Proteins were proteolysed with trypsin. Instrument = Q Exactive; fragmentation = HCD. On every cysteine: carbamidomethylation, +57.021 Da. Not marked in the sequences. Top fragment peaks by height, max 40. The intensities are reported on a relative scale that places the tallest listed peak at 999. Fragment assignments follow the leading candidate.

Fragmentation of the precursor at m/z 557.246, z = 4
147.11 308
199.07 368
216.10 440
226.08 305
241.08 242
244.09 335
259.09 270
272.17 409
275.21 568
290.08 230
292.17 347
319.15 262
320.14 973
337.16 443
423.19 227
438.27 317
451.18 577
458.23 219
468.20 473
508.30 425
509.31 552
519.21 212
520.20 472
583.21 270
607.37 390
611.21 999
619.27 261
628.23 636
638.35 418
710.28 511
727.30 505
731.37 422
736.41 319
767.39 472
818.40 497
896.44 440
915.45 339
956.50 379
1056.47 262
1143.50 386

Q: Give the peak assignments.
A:
b5-NH3: 611.21
b3-NH3: 320.14
b5: 628.23
b4-NH3: 451.18
y2: 275.21
y4: 509.31
b6-NH3: 710.28
b6: 727.30
b4: 468.20
y6: 767.39
b3: 337.16
y7: 896.44
int NE-CO: 216.10
y5: 638.35
y9: 1143.50
int YK: 292.17
int NE: 244.09
y3: 438.27
y1: 147.11
int NE-H2O: 226.08
int EE: 259.09
b3-H2O: 319.15
y8: 1056.47
int EE-H2O: 241.08
int CE: 290.08

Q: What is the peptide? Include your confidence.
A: QAHMCVLNESCEEEAYKK (confidence 0.99)

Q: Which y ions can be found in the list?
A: y1, y2, y3, y4, y5, y6, y7, y8 and y9.

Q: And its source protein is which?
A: 40S ribosomal protein S12 (MMYC01_208485, A0A175VQW5), residues 61 to 78.

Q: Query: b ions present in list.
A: b3, b4, b5 and b6.